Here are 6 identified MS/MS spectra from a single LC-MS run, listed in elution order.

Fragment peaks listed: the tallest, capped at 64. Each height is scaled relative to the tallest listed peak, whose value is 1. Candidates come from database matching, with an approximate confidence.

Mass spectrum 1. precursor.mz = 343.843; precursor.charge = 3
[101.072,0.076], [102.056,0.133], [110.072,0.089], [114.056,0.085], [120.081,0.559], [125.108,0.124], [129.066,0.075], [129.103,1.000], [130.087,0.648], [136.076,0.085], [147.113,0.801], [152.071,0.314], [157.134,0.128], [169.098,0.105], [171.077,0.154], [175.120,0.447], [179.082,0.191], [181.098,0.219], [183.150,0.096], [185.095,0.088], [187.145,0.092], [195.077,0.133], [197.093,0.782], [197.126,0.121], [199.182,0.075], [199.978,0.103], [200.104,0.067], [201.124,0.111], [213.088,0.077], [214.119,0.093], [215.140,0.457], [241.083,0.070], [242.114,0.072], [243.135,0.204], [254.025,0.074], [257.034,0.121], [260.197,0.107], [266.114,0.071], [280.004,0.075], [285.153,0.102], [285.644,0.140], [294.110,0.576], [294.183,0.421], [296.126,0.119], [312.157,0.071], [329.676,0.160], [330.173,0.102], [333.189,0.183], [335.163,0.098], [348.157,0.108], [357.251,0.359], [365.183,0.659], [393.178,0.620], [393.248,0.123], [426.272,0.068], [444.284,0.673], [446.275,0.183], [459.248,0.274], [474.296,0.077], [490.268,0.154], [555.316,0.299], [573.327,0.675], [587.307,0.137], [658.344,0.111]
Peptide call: EELAQFHR
P(correct): 90%
Other candidates: none
Modifications: none | Formula: C45H68N14O14 | Bond coverage: 4 of 7 | Protein: NADPH--cytochrome P450 reductase (POR, P16435) | Order taken from the database: E1-L3, F6-H7
Identified fragments:
- 101.072: Imm-Q
- 102.056: a1
- 110.072: Imm-H
- 120.081: Imm-F
- 175.120: y1
- 241.083: b2-H2O
- 285.644: y4-NH3++
- 329.676: y5++
- 459.248: y3
- 587.307: y4
- 658.344: y5

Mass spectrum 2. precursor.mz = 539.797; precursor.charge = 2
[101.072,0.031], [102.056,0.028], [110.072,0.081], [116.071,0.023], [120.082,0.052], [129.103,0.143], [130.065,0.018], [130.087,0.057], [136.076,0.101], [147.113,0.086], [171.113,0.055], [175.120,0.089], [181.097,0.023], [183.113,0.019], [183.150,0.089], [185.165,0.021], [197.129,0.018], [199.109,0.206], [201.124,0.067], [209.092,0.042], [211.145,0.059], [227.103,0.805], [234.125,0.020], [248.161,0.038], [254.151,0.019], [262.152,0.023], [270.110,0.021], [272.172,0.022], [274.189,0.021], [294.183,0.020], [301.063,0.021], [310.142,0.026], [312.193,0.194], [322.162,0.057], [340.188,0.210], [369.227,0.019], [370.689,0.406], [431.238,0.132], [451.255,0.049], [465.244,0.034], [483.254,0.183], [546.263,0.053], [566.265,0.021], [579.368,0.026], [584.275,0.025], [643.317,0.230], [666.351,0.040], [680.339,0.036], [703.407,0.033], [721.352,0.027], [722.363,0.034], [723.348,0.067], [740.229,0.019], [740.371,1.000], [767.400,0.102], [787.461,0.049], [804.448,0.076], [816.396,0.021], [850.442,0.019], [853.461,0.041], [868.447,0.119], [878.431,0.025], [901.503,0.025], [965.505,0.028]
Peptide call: LPTTGM(+15.99)TITK
P(correct): 99%
Other candidates: none
Modifications: oxidation on M6 | Formula: C46H83N11O16S | Bond coverage: 6 of 9 | Protein: Rho guanine nucleotide exchange factor 7 (ARHGEF7, Q14155) | Order taken from the database: G5-I8
Identified fragments:
- 129.103: y1-H2O
- 130.087: y1-NH3
- 147.113: y1
- 183.150: a2
- 211.145: b2
- 248.161: y2
- 294.183: b3-H2O
- 312.193: b3
- 451.255: y9-CH4SO++
- 483.254: y9++
- 666.351: y6
- 767.400: y7
- 804.448: y8-CH4SO
- 850.442: y8-H2O
- 868.447: y8
- 901.503: y9-CH4SO
- 965.505: y9

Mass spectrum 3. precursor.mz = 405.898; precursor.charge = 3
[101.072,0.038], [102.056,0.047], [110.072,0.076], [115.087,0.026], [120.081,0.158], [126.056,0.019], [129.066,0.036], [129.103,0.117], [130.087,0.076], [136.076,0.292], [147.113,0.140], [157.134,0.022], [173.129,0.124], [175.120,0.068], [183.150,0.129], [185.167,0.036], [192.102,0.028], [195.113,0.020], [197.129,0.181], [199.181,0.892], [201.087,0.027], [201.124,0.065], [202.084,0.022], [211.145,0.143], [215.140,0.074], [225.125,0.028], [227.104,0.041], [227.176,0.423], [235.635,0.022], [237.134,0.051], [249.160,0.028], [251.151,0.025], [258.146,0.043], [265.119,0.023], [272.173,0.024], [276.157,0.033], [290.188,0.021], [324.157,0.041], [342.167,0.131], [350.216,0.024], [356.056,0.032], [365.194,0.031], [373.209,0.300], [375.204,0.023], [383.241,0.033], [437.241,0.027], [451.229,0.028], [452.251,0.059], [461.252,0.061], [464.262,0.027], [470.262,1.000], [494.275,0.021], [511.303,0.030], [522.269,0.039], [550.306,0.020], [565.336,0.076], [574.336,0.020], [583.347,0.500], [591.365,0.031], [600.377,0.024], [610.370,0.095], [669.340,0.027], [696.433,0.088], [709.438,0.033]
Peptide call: ELYTVVQHVK
P(correct): 90%
Other candidates: none
Modifications: none | Formula: C56H90N14O16 | Bond coverage: 5 of 9 | Protein: Wings apart-like protein homolog (WAPL, Q7Z5K2) | Order taken from the database: E1-T4, H8-V9
Identified fragments:
- 101.072: Imm-Q
- 102.056: a1
- 110.072: Imm-H
- 129.103: y1-H2O
- 130.087: y1-NH3
- 136.076: Imm-Y
- 147.113: y1
- 215.140: a2
- 225.125: b2-H2O
- 383.241: y3
- 494.275: y4-NH3
- 511.303: y4
- 610.370: y5
- 709.438: y6
Likely also present: IILPPEK/2 at m/z 405.26, with b2 227.176, y2 276.157, y3 373.209, y4 470.262, y5 583.347, y6 696.433

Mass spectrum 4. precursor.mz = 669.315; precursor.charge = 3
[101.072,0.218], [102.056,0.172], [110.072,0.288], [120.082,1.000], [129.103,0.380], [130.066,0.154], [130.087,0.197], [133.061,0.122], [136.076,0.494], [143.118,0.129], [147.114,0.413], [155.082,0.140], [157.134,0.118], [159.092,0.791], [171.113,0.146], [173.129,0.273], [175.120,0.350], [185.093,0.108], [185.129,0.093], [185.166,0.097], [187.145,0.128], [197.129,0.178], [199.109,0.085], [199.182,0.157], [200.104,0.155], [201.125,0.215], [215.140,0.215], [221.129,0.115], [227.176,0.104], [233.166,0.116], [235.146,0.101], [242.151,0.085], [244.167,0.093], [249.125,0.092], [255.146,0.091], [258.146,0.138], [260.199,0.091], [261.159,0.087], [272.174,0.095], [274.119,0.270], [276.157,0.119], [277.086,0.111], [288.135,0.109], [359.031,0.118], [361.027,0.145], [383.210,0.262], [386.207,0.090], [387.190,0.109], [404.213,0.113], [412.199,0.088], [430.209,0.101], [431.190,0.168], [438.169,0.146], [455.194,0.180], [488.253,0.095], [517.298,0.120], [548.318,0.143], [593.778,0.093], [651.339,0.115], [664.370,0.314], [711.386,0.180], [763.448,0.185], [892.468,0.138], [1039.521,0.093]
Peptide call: QAFTPSSTM(+15.99)M(+15.99)EVFLQEK
P(correct): 99%
Other candidates: none
Modifications: oxidation on M9 and oxidation on M10 | Formula: C87H136N20O30S2 | Bond coverage: 10 of 16 | Protein: Ubiquitin-associated protein 2-like (UBAP2L, Q14157) | Order taken from the database: Q1-A2, F3-T8
Identified fragments:
- 101.072: a1
- 102.056: Imm-E
- 120.082: Imm-F
- 129.103: y1-H2O
- 130.066: y2-NH3++
- 130.087: y1-NH3
- 147.114: y1
- 200.104: b2
- 258.146: y2-H2O
- 276.157: y2
- 386.207: y3-H2O
- 387.190: y3-NH3
- 404.213: y3
- 430.209: b4-H2O
- 431.190: b4-NH3
- 517.298: y4
- 593.778: y9++
- 664.370: y5
- 763.448: y6
- 892.468: y7
- 1039.521: y8

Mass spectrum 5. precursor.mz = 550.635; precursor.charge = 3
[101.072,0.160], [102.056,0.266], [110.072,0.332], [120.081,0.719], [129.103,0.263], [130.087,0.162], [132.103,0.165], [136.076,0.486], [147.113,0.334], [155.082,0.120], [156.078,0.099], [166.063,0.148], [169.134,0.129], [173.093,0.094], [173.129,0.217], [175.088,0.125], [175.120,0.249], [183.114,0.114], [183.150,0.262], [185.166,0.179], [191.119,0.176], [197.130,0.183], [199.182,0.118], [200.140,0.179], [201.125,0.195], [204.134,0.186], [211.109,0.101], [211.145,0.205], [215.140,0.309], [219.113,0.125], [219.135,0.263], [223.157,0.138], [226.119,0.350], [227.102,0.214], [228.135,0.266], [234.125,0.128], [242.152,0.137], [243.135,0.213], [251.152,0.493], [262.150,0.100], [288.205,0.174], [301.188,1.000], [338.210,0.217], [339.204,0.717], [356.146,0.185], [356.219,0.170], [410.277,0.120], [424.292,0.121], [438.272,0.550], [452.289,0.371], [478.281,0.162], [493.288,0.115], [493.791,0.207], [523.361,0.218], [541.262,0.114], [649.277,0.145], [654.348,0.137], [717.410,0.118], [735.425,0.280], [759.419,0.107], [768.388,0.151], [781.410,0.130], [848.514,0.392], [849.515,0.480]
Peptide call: ELLVPLTSSM(+15.99)YVPGK
P(correct): 90%
Other candidates: none
Modifications: oxidation on M10 | Formula: C75H124N16O23S | Bond coverage: 5 of 14 | Protein: Prefoldin subunit 5 (PFDN5, Q99471) | Order taken from the database: E1-L2, V4-V12
Identified fragments:
- 102.056: a1
- 129.103: y1-H2O
- 130.087: y1-NH3
- 136.076: Imm-Y
- 147.113: y1
- 204.134: y2
- 215.140: a2
- 243.135: b2
- 301.188: y3
- 338.210: b3-H2O
- 356.219: b3
- 541.262: y10-NH3++

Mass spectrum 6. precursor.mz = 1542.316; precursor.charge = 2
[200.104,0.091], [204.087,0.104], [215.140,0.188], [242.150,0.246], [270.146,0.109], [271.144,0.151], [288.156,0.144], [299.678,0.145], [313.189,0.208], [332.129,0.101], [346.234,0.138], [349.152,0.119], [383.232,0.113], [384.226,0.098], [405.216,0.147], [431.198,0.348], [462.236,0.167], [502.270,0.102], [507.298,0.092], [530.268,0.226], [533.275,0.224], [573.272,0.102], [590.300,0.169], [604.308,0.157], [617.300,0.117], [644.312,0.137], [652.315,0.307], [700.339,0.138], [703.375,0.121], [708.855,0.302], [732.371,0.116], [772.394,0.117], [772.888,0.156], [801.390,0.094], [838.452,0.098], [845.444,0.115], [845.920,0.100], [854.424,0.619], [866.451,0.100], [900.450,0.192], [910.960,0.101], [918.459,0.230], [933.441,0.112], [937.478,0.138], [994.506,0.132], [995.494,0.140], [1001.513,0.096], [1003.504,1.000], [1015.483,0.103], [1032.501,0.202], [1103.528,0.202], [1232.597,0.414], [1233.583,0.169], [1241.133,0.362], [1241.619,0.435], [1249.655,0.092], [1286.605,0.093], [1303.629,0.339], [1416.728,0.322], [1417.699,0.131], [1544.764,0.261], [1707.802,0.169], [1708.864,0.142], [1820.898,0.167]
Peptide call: VPSM(+15.99)VSTSLNAEALQYLQGYLQAASVTLL
P(correct): 90%
Other candidates: none
Modifications: oxidation on M4 | Formula: C137H223N33O45S | Bond coverage: 13 of 28 | Protein: Exportin-2 (CSE1L, P55060) | Order taken from the database: V1-M4, T7-L9, Q18-V26, T27-L29
Identified fragments:
- 270.146: int(VST-H2O)
- 288.156: int(VST)
- 313.189: int(ALQ)
- 332.129: int(PSM(+15.99))
- 346.234: y3
- 349.152: int(QGY)
- 384.226: int(LQAA)
- 405.216: int(LQY)
- 431.198: b4
- 462.236: int(YLQG)
- 502.270: a5
- 530.268: b5
- 533.275: int(QYLQ)
- 617.300: b6
- 700.339: b7-H2O
- 900.450: b9-H2O
- 918.459: b9
- 1015.483: b10-NH3
- 1032.501: b10
- 1103.528: b11
- 1232.597: b12
- 1286.605: b13-NH3
- 1303.629: b13
- 1416.728: b14
- 1544.764: b15
- 1707.802: b16
- 1820.898: b17

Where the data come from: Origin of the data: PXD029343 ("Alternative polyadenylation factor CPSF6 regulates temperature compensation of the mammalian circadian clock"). Species of origin: Homo sapiens. Sample details: strain: U-2 OS; material: cells. Digestion of the proteins employed trypsin. The spectra come from Q Exactive HF, and fragmentation was by HCD.